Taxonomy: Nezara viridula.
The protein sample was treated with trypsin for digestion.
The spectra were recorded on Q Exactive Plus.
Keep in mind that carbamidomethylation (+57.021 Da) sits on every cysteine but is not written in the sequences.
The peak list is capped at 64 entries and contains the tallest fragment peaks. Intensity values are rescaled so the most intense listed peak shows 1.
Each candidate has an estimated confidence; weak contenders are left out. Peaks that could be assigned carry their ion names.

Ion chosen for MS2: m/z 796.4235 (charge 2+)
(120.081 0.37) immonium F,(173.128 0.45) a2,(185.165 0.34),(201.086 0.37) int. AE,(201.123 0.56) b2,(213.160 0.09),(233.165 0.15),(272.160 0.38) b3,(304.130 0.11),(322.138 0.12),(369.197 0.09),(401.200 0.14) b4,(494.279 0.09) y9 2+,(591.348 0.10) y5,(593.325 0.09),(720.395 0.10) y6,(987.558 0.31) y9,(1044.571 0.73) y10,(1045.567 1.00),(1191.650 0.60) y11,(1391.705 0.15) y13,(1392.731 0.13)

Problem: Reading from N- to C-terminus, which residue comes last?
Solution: Lysine [K].

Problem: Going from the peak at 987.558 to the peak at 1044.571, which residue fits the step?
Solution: Measured gap 57.013 versus residue mass 57.021: a match to glycine (G).

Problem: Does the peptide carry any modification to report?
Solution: None to report.

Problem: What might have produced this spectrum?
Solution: SIAEFGPAVESLLMK
Certainty: 99%
Next best: -

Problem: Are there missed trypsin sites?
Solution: None.

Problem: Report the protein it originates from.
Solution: Very long-chain specific acyl-CoA dehydrogenase, mitochondrial (NEZAVI_LOCUS13486, A0A9P0HM53), residues 517 to 531.

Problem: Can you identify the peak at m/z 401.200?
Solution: m/z 401.200 is identified as b4, representing the first 4 residues (SIAE), charge 1+.